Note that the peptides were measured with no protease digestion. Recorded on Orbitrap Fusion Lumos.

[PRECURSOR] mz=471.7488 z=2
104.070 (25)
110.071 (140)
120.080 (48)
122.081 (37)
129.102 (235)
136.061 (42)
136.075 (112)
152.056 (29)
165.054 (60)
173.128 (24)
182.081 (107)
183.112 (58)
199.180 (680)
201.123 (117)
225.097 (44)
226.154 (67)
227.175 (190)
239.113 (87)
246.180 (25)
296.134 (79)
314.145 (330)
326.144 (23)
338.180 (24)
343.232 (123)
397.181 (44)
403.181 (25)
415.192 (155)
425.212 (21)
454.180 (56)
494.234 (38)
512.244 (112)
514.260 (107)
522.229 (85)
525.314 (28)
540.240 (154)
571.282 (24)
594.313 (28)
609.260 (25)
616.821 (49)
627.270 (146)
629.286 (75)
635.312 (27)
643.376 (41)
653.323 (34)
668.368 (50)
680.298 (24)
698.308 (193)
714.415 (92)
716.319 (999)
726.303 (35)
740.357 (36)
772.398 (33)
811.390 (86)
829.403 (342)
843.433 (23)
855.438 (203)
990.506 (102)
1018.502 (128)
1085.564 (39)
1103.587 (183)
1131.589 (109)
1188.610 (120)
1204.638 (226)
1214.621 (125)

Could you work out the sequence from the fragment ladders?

The precursor's neutral mass is 941.483 Da, given m/z 471.7488 and charge 2+.

The y ladder begins at 19.018 (water plus a proton) and is read from the C-terminus:
y? 314.145: +295.127 = a stretch that the mass alone does not identify
y? 415.192: +101.047 = T
y? 514.260: +99.068 = V
y? 629.286: +115.026 = D
y? 716.319: +87.033 = S
y? 829.403: +113.084 = L/I
How far from the last y ion to MH+? 113.09 = L/I

Reading, N- to C-terminus: LLSDVT[gap 295.127] (unresolved stretches are given as masses). L stands for leucine or isoleucine, which have the same mass.

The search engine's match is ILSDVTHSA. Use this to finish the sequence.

295.127: HSA, 295.128 by calculation
Calculated mass 941.482 Da; observed 941.483 Da.

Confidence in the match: firm
Annotation: 110.071 -> immonium H; 173.128 -> internal-LS-CO; 183.112 -> internal-LS-H2O; 199.180 -> a2; 201.123 -> internal-LS; 225.097 -> internal-HS; 227.175 -> b2; 239.113 -> internal-TH; 296.134 -> y3-H2O; 314.145 -> y3; 326.144 -> internal-THS; 338.180 -> internal-VTH; 397.181 -> y4-H2O; 403.181 -> internal-SDVT; 415.192 -> y4; 425.212 -> internal-VTHS; 514.260 -> y5; 629.286 -> y6; 698.308 -> y7-H2O; 716.319 -> y7; 811.390 -> y8-H2O; 829.403 -> y8